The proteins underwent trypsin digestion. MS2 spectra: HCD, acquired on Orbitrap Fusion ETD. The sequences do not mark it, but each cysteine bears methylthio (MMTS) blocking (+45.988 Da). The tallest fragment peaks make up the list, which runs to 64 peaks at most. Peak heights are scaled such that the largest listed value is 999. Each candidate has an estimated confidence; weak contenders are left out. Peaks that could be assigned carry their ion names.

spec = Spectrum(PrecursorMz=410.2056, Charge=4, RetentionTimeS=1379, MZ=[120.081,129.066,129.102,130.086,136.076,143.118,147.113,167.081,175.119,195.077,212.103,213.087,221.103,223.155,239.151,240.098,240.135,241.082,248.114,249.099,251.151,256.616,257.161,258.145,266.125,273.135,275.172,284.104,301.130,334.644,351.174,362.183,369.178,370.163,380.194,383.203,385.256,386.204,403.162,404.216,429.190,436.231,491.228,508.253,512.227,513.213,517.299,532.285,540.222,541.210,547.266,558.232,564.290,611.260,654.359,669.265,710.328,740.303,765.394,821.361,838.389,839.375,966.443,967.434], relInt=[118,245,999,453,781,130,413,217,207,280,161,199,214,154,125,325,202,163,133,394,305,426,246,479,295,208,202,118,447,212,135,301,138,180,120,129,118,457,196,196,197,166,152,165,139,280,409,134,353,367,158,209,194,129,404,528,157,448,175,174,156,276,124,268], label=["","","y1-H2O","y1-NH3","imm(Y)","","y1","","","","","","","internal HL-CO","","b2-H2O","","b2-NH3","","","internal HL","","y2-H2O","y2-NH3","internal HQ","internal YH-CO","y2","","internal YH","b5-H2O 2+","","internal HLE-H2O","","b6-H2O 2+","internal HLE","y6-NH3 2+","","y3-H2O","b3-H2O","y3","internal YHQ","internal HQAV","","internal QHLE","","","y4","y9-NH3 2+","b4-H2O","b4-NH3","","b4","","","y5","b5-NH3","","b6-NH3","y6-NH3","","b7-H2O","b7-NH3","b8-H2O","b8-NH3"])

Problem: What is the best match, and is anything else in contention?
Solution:
1. QEYHQAVQHLEQK 99%

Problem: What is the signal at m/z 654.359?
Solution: Ion: y5. m/z: 654.359. Corresponds to the last 5 residues (HLEQK), charge 1+.

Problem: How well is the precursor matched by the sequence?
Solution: The m/z calculates to 410.2062, so the error is -1.5 ppm.

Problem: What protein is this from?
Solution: Nucleobindin-2 (Nucb2, P81117), residues 387 to 399.